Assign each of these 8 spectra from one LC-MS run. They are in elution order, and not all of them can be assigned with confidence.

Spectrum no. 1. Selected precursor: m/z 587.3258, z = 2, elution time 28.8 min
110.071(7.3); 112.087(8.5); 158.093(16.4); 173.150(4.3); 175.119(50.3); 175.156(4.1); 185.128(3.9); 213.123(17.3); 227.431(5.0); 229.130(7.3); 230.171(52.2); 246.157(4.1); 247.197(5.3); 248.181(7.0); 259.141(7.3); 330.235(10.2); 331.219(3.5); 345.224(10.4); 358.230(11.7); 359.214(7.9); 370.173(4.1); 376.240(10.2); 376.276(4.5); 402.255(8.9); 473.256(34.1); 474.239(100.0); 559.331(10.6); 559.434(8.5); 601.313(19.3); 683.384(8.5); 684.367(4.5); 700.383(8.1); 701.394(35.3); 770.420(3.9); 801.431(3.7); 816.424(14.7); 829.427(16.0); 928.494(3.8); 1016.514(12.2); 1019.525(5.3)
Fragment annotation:
y1 175.119
y2 246.157
y3 345.224
y6 701.394
y7 816.424
b1 358.230
b2 473.256
b3 601.313
b4 700.383
b5 829.427
b6 928.494
y1-17 158.093
y2-17 229.130
y6-18 683.384
y6-17 684.367
a1 330.235
a5 801.431
imm. R-17 112.087
intact tag 230.171
Proposed peptides:
1. [+229.1629]-QN[+0.9840]QVEVAR (prob. 0.99)
Precursor error: +1.5 ppm; Bond coverage: 7 of 7

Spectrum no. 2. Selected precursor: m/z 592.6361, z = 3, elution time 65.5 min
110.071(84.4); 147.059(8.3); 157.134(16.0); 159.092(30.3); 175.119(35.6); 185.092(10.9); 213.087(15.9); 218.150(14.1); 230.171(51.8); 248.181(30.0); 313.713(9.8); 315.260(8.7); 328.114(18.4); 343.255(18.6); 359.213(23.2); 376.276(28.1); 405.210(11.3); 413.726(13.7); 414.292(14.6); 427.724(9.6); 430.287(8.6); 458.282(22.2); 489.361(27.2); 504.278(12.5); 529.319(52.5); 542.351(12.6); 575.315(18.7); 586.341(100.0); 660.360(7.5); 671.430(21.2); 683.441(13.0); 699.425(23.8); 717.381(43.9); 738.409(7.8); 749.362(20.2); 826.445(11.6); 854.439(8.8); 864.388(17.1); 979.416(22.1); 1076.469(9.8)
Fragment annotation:
y1 175.119
y3 405.210
y4 504.278
y5 575.315
y6 749.362
y7 864.388
y8 979.416
y9 1076.469
b1 359.213
b2 458.282
b3 529.319
b4 586.341
b5 699.425
a2 430.287
a5 671.430
internal-PD-28 185.092
internal-PD 213.087
internal-PDD 328.114
intact tag 230.171
Proposed peptides:
1. [+229.1629]-EVAGLPDDC[+71.0371]AVTER as its M+1 isotope (prob. 0.90)

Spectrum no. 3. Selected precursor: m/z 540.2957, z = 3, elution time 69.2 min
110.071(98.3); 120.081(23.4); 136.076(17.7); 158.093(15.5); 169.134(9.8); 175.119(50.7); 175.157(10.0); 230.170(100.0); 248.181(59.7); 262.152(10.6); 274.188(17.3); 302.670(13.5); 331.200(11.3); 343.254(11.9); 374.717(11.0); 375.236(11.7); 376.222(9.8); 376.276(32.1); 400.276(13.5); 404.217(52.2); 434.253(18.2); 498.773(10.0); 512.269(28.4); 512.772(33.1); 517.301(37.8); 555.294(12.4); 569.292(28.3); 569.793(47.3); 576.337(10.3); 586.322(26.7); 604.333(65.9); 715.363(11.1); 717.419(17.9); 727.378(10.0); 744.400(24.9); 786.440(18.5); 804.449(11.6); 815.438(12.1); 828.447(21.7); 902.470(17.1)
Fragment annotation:
y1 175.119
y2 262.152
y3 375.236
y7 744.400
y8 815.438
y9 902.470
b1 404.217
b2 517.301
b3 604.333
b4 717.419
b5 804.449
y1-17 158.093
y7-17 727.378
b3-18 586.322
b5-18 786.440
a1 376.222
a3 576.337
intact tag 230.170
Proposed peptides:
1. [+229.1629]-C[+71.0371]LSLSAGQTT[-18.0106]LSR (prob. 0.20)
2. [+229.1629]-C[+71.0371]LSLSAGQT[-18.0106]TLSR (prob. 0.20)
The site of the modification is ambiguous.

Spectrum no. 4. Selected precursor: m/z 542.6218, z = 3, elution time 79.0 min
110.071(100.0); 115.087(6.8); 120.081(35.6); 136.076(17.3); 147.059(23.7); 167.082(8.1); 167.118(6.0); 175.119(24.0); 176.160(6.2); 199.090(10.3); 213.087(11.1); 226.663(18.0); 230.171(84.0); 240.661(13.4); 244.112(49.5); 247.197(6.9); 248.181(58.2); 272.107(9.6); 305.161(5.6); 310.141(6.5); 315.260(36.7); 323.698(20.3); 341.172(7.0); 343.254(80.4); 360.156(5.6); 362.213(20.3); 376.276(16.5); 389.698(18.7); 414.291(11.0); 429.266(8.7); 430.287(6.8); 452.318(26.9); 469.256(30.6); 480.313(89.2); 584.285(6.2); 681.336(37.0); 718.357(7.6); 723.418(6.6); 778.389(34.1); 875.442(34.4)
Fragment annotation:
y1 175.119
y3 469.256
y4 584.285
y5 681.336
y5^2 341.172
y6 778.389
y6^2 389.698
y7 875.442
b1 343.254
b2 480.313
b2^2 240.661
y2-17 305.161
a1 315.260
a2 452.318
internal-PD 213.087
internal-PC[+71.0371]-28 244.112
internal-PC[+71.0371] 272.107
internal-PPD 310.141
internal-PDF 360.156
imm. H 110.071
imm. F 120.081
intact tag 230.171
Proposed peptides:
1. [+229.1629]-LHPC[+71.0371]PPPDFFR (prob. 0.90)

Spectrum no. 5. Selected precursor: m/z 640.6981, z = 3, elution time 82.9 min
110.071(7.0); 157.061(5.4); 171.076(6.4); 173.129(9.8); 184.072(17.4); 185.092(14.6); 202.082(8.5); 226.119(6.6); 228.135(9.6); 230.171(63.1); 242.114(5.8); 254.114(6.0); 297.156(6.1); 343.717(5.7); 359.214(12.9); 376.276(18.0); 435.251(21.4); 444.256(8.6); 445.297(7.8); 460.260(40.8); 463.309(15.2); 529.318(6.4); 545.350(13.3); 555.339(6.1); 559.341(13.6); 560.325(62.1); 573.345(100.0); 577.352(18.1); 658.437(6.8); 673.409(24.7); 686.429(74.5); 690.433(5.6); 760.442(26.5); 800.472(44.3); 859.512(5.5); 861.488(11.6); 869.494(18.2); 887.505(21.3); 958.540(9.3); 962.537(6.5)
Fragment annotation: -
Proposed peptides: unidentified

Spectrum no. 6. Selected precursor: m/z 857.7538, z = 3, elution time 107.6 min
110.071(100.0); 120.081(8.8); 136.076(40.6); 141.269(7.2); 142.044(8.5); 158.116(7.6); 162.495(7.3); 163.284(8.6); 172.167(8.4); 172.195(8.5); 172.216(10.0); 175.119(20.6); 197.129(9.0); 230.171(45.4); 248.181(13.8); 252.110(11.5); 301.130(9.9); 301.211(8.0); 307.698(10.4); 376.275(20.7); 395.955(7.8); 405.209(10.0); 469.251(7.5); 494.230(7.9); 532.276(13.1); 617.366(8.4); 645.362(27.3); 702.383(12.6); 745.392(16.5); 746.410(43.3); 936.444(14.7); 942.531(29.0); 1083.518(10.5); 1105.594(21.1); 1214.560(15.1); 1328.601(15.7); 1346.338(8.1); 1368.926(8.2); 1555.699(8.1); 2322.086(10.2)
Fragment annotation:
y1 175.119
y3 405.209
y8 936.444
y9 1083.518
y10 1214.560
y11 1328.601
b1 301.211
b3 532.276
b4 645.362
b5 746.410
b7 942.531
b8 1105.594
a4 617.366
internal-PV 197.129
internal-HN 252.110
internal-YH 301.130
imm. H 110.071
imm. F 120.081
imm. Y 136.076
intact tag 230.171
Proposed peptides:
1. [+229.1629]-AC[+71.0371]GITPVYHNMFALMSETER as its M+1 isotope (prob. 0.90)

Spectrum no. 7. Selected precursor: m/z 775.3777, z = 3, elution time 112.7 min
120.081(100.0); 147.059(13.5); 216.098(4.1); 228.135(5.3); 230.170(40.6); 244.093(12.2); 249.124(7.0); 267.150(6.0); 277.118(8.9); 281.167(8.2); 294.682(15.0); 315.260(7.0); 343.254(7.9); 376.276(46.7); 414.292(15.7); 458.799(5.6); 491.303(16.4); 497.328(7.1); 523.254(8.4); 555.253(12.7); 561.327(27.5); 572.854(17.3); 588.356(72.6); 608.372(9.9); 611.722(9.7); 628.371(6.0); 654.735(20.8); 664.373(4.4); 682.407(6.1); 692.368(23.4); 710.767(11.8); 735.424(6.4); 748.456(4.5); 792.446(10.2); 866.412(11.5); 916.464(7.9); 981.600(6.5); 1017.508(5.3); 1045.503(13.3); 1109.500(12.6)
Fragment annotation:
y1 376.276
y2 491.303
y3 588.356
y3^2 294.682
y4 735.424
y5 792.446
b1 343.254
b2 414.292
b3 561.327
b4 692.368
b5 866.412
b7 1109.500
b3-64 497.328
b4-64 628.371
b6-64 916.464
b7-64 1045.503
a1 315.260
a4 664.373
internal-NE-28 216.098
internal-NE 244.093
internal-EF-28 249.124
internal-EF 277.118
imm. F 120.081
intact tag 230.170
Proposed peptides:
1. [+229.1629]-IAM[+15.9949]MC[+71.0371]NEFFEGFPDK[+229.1629] (prob. 0.90)

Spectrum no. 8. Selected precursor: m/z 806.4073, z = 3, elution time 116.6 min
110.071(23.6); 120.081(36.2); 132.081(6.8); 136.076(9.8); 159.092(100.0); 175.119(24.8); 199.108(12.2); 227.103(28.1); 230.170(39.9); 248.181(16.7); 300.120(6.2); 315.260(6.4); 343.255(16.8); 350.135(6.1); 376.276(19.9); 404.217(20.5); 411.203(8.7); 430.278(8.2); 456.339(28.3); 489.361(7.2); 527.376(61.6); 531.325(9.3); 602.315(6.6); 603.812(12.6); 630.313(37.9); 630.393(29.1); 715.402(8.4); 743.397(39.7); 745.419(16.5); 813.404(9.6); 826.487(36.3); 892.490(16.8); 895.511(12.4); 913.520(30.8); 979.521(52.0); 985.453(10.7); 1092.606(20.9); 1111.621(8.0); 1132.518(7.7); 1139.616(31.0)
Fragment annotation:
y1 175.119
y6 813.404
y8 985.453
y9 1132.518
b1 404.217
b3 630.313
b4 743.397
a3 602.315
a4 715.402
imm. H 110.071
imm. F 120.081
intact tag 230.170
Proposed peptides:
1. [+229.1629]-C[+71.0371]PELPPFSLFGDLEQHMR as its M+1 isotope (prob. 0.90)

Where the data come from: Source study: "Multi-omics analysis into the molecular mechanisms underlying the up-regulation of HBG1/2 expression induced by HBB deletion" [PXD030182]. The sample under study is from Homo sapiens. FASP trypsin digestion, 6-plex TMT labelling, HPLC peptide fractionation, TiO2 phosphopeptide enrichment; nano-LC (EASY-nLC 1000) C18 gradient with formic acid/acetonitrile, Orbitrap Exploris 480, DDA top-15 HCD. Sample conditions: strain: HUDEP2; material: cells; mixed conditions: wild type and HBB knockout. Digest: trypsin. Fragmentation type: HCD.